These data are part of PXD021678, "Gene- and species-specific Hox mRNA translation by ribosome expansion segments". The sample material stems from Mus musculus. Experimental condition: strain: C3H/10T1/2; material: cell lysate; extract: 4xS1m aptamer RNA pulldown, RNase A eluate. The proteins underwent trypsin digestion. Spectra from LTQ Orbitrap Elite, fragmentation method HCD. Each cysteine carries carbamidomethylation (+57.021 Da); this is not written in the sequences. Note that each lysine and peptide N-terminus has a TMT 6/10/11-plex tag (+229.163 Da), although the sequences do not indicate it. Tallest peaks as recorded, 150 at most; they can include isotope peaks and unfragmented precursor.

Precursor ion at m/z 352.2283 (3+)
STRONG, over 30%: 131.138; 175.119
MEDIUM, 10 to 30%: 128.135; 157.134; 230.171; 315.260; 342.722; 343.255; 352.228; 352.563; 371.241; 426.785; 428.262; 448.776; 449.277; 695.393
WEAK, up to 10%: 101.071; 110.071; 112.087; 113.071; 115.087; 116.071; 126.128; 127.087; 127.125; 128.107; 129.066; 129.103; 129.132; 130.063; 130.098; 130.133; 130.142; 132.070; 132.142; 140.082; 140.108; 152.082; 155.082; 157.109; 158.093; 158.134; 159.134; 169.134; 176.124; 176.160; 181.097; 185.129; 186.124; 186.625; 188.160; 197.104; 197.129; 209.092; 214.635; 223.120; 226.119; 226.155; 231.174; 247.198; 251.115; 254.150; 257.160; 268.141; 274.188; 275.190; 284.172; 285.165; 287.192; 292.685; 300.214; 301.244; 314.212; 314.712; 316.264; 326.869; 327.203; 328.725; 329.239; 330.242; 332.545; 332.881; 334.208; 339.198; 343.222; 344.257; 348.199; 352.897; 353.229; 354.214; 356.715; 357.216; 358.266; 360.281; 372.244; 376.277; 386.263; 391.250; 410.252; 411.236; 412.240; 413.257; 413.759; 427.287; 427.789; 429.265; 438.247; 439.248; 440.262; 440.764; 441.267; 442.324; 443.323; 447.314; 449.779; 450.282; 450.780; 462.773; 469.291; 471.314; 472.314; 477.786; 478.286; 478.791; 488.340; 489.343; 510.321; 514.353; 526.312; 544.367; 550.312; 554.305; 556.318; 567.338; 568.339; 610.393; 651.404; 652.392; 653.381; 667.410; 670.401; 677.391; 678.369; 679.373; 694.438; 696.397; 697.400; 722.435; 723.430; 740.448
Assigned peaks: 101.071 Q immonium, 112.087 R-NH3 immonium, 126.128 tag reporter, 127.087 internal-GP-CO, 127.125 tag reporter, 128.135 tag reporter, 129.132 tag reporter, 130.133 tag reporter, 130.142 tag reporter, 131.138 tag reporter, 132.142 tag reporter M+1, 155.082 internal-GP, 157.109 y1-H2O+, 158.093 y1-NH3+, 169.134 internal-PV-CO, 175.119 y1+, 176.124 y1+ M+1, 186.124 y3++, 186.625 y3++ M+1, 197.129 internal-PV, 214.635 y4++, 230.171 whole tag, 231.174 whole tag M+1, 254.150 internal-GPV, 257.160 y2-NH3+, 274.188 y2+, 275.190 y2+ M+1, 284.172 y5-NH3++, 285.165 internal-QR, 292.685 y5++, 314.212 b3++, 314.712 b3++ M+1, 315.260 a1+, 316.264 a1+ M+1, 334.208 b4-NH3++, 342.722 b4++, 343.222 b4++ M+1, 343.255 b1+, 344.257 b1+ M+1, 348.199 y6-NH3++, 352.228 p+++, 352.563 p+++ M+1, 352.897 p+++ M+2, 353.229 y3-H2O+, 354.214 y3-NH3+, 356.715 y6++, 357.216 y6++ M+1, 371.241 y3+, 372.244 y3+ M+1, 391.250 b5++, 410.252 y4-H2O+, 411.236 y4-NH3+, 412.240 y4-NH3+ M+1, 428.262 y4+, 429.265 y4+ M+1, 443.323 a2+, 471.314 b2+, 472.314 b2+ M+1, 567.338 y5-NH3+, 568.339 y5-NH3+ M+1, 610.393 b3-NH3+, 667.410 b4-NH3+, 695.393 y6-NH3+, 696.397 y6-NH3+ M+1, 697.400 y6-NH3+ M+2
Peptide: IQRGPVR (prob. 0.99)
Modified residues: only the fixed ones
Elemental formula: C43[13C]4H84N15[15N]O11
Calculated monoisotopic mass: 1053.6610 Da
Precursor error: +2.0 ppm
Intensity explained: 67%
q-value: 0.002